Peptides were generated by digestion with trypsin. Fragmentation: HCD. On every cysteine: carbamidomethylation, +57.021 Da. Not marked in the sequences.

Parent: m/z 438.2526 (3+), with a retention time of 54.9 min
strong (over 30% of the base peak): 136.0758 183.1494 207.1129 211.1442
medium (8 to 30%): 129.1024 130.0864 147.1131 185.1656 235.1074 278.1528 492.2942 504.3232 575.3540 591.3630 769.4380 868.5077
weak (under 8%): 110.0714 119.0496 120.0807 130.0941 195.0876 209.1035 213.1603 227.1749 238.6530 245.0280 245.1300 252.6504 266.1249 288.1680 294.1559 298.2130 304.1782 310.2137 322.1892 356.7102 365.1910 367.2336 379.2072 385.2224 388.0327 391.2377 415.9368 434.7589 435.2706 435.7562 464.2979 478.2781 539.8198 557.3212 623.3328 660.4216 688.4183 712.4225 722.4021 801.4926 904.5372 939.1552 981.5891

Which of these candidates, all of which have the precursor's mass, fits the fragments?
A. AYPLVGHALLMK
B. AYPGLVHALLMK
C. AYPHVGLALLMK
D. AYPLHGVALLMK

Candidate A. Totals of matched b and y ions: 14 for A, 10 for B, 8 for C and 10 for D.

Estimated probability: 99%
Matched peaks:
* 136.0758 = imm(Y)
* 207.1129 = a2
* 183.1494 = internal-PL-28
* 211.1442 = internal-PL
* 769.4380 = y7
* 868.5077 = y8
* 575.3540 = y5
* 129.1024 = y1-18
* 147.1131 = y1
* 235.1074 = b2
* 130.0864 = y1-17
* 278.1528 = y2
* 185.1656 = internal-LV-28
* 504.3232 = y4
* 379.2072 = internal-GHAL
* 712.4225 = y6
* 391.2377 = y3
* 266.1249 = internal-GHA
* 981.5891 = y9
* 385.2224 = y7(2+)
* 195.0876 = internal-GH
* 110.0714 = imm(H)
* 356.7102 = y6(2+)
* 434.7589 = y8(2+)
* 310.2137 = internal-PLV
* 294.1559 = internal-VGH
* 298.2130 = internal-ALL
* 365.1910 = internal-VGHA
* 539.8198 = y10(2+)
* 435.2706 = internal-HALL
* 322.1892 = internal-HAL
* 209.1035 = internal-HA
* 227.1749 = internal-LL
* 367.2336 = internal-PLVG
* 245.1300 = internal-LM
* 213.1603 = internal-LV